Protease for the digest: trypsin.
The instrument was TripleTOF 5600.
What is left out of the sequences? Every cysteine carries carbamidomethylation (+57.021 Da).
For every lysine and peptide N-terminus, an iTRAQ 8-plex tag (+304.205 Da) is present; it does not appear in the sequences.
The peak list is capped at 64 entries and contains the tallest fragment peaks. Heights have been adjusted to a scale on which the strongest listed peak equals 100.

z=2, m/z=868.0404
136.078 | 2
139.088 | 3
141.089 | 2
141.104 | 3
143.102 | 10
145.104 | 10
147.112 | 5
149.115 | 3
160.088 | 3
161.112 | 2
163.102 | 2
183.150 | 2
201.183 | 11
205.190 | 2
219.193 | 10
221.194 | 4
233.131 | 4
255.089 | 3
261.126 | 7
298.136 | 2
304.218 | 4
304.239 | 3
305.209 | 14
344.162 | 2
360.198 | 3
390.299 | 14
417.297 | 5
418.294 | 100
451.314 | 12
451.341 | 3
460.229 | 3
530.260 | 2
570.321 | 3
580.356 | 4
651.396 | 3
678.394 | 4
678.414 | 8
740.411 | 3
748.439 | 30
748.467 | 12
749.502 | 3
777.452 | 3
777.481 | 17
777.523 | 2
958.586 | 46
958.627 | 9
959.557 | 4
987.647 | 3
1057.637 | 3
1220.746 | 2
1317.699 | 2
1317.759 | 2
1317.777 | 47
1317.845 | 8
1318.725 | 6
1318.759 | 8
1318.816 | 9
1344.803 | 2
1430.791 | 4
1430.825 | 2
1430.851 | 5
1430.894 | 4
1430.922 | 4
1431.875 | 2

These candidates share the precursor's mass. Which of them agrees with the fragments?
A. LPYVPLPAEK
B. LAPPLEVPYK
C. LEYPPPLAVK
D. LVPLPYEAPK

Answer: A, LPYVPLPAEK. Match counts for b and y ions: 10 for A, 3 for B, 3 for C and 4 for D.

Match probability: 99%
Peak annotations: 418.294 b1 | 1317.777 y9 | 958.586 y6 | 748.439 y4 | 777.481 b4 | 305.209 intact tag | 390.299 a1 | 451.314 y1 | 678.414 b3 | 580.356 y2 | 651.396 y3 | 1057.637 y7 | 298.136 int PAE | 136.078 imm(Y)